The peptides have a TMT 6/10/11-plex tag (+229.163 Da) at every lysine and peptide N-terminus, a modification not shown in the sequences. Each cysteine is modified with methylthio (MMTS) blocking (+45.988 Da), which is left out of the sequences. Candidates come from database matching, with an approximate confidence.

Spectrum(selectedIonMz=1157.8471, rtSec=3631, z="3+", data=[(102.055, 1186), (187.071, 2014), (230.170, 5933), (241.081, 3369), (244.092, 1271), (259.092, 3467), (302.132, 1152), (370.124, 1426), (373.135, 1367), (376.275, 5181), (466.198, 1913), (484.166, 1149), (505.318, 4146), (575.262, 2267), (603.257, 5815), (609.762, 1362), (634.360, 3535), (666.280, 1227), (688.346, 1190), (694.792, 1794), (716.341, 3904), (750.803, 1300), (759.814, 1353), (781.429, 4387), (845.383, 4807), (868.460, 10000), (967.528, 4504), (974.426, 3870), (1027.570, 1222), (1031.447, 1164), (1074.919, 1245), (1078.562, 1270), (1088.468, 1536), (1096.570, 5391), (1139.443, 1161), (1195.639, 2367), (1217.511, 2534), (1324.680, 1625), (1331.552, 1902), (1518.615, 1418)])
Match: SCHLEEGGENGEEGGEEEEVEVSFEEK (90%)
Modified residues: only the fixed ones
Theoretical neutral mass: 3470.5019 Da
Error: +5.0 ppm
Intensity explained: 90%
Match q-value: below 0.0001
Protein match: Ryanodine receptor 1 (Ryr1, E9PZQ0)
Residues: 3733-3759
Measured neutral mass: 3470.519 Da
Annotation:
E immonium: 102.055
internal EG: 187.071
tag ion: 230.170
internal EE-H2O: 241.081
internal EN: 244.092
internal EE: 259.092
b3++: 302.132
internal EEGG: 373.135
y1: 376.275
b2: 466.198
y2: 505.318
a3: 575.262
b3: 603.257
y3: 634.360
b10++: 666.280
a4: 688.346
b11++: 694.792
b4: 716.341
b12-NH3++: 750.803
y4: 781.429
b5: 845.383
y5: 868.460
y6: 967.528
b6: 974.426
b7: 1031.447
y7-H2O: 1078.562
b8: 1088.468
y7: 1096.570
y8: 1195.639
b9: 1217.511
y9: 1324.680
b10: 1331.552

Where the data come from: Sample species: Mus musculus. Sample conditions: strain: C57BL/6J; material: quadriceps muscle; extract: TiO2 phosphopeptide enrichment (acetyl-lysine flow-through); sex: female; mixed groups: young, aged, aged + Corylin, pooled reference. The digest was prepared with trypsin. MS used: Orbitrap Fusion Lumos.